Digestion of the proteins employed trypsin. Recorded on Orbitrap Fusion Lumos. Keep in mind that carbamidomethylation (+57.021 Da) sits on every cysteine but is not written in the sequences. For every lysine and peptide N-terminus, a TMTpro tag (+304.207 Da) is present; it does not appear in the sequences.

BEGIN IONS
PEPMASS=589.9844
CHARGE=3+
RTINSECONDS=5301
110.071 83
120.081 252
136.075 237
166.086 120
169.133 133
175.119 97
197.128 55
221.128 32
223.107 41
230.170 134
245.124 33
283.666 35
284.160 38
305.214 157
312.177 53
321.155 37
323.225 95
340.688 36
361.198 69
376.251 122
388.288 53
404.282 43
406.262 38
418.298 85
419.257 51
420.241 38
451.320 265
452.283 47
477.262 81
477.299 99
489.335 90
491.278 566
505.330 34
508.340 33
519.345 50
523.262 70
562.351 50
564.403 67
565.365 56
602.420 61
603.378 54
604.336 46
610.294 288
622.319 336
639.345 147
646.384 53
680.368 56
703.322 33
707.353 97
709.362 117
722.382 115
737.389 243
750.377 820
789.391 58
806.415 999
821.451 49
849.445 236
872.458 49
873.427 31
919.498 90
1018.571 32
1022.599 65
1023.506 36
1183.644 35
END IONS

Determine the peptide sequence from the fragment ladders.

The 3+ precursor at m/z 589.9844 corresponds to a neutral mass of 1766.931 Da.

In the y series, reading runs from the C-terminus and begins at water plus a proton (19.018):
y1 175.119: +156.101 = R
y(n) 523.262: +348.143 = an open gap
y(n) 610.294: +87.032 = S
y(n) 709.362: +99.068 = V
y(n) 806.415: +97.053 = P
y(n) 919.498: +113.083 = L/I
y(n) 1018.571: +99.073 = V
Between the last y ion and the whole peptide (MH+): 749.37 = an open gap

b series | from N-terminus | start H+ (1.007):
b1 376.251: +375.244 = A with the terminal +304.21
b2 491.278: +115.027 = D
b3 622.319: +131.041 = M
b4 750.377: +128.058 = Q
b5 849.445: +99.068 = V

Sequence with mass gaps: ADMQVLPVS<gap 348.143>R. Each L may be isoleucine.

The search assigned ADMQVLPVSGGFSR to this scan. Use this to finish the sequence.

348.143 Da is GGFS, whose residues add up to 348.143.
Peptide mass: 1766.931 Da (calculated).

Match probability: 0.99
Fragment annotation: 175.119 -> y1+, 523.262 -> y5+, 610.294 -> y6+, 709.362 -> y7+, 806.415 -> y8+, 919.498 -> y9+, 1018.571 -> y10+, 376.251 -> b1+, 491.278 -> b2+, 622.319 -> b3+, 750.377 -> b4+, 849.445 -> b5+, 245.124 -> y2-NH3+, 789.391 -> y8-NH3+, 722.382 -> a4+, 821.451 -> a5+, 169.133 -> internal PV-CO, 197.128 -> internal PV, 284.160 -> internal PVS, 120.081 -> immonium F, 305.214 -> whole tag